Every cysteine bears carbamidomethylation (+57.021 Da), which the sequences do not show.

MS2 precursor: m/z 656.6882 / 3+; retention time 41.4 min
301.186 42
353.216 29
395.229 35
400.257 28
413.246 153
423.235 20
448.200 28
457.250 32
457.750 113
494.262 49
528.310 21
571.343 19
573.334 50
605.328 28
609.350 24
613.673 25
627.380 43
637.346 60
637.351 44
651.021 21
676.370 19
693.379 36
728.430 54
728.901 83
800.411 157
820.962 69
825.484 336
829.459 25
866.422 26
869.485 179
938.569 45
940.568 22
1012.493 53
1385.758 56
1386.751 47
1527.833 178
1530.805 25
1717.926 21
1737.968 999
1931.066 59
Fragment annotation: y3 301.19, int PLAA 353.22, y4 400.26, y8^2 413.25, int FHY 448.20, b5-18 494.26, y5 528.31, y17^3 613.67, y6 627.38, int PLAAFH 637.35, precursor-17^3 651.02, y12^2 693.38, y7 728.43, y13^2 728.90, y15^2 820.96, y8 825.48, y16^2 869.49, y9 938.57, b9-18 1012.49, y12 1385.76, y12 isotope 1386.75, y14 1527.83, y16 1737.97
Proposed sequence: ETPLAAFHYLPTVQVGPK
Match confidence: very high, 99%
Elemental formula: C93H142N22O25; Monoisotopic mass: 1967.0516 Da; Precursor error: -4.5 ppm; Bonds covered: 13 of 17; Taxon: Caulobacter vibrioides; Precursor neutral mass: 1967.043 Da; Residues the ladder does not order: F7-Y9, G16-K18

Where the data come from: The biological material was derived from Caulobacter vibrioides NA1000. Washed cell pellets lysed by pressure disruption with 0.01% SDS; FASP with DTT/iodoacetamide and overnight trypsin digestion; nanoElute C18 25 cm nano-LC coupled to timsTOF Pro, DDA-PASEF, Mascot search. Sample details: strain: NA1000; material: whole cells. Protein digestion was performed with trypsin. Analysis was carried out on timsTOF Pro.